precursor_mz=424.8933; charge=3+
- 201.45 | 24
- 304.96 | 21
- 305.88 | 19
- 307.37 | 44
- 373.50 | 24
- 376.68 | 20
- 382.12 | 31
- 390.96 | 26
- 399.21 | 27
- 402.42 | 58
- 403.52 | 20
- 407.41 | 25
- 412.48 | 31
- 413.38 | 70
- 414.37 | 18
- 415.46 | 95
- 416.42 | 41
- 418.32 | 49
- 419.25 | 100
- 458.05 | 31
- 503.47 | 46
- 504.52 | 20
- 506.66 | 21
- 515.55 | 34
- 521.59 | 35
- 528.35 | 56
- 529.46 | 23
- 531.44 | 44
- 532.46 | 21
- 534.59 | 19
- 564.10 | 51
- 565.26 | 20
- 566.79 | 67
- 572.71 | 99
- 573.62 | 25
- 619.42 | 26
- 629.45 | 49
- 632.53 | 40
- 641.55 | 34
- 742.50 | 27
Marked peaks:
402.42 → y3 +VKR
531.44 → y4 +E
458.05 → y7²⁺ +RNL
515.55 → y8²⁺ +D
572.71 → y9²⁺ +N
382.12 → y9³⁺
629.45 → b5
742.50 → b6 +L
506.66 → y8-H2O²⁺
419.25 → precursor-H2O³⁺
403.52 → y3+i
Peptide call: [Acetyl]-SNDRNLEVKR
Match confidence: good, 95%
Close rivals: none close
PTMs: acetylation on the N-terminus | Formula: C51H89N19O19 | Theoretical neutral mass: 1271.6582 Da | Precursor error: -0.1 ppm | Bond coverage: 6 of 9 | Residues whose order the peaks leave open: R4-N5, V8-R10

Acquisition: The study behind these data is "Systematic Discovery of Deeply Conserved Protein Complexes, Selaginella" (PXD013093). Material from Selaginella moellendorffii was analysed. Recorded for this sample: run type: fraction series; material: green tissue; extract: native protein extract, size exclusion chromatography; fraction: SEC fraction 23. The enzyme used for digestion was trypsin. The measurements were made on Orbitrap Fusion Lumos. Fragments were measured at unit resolution, so match them within 0.5 m/z.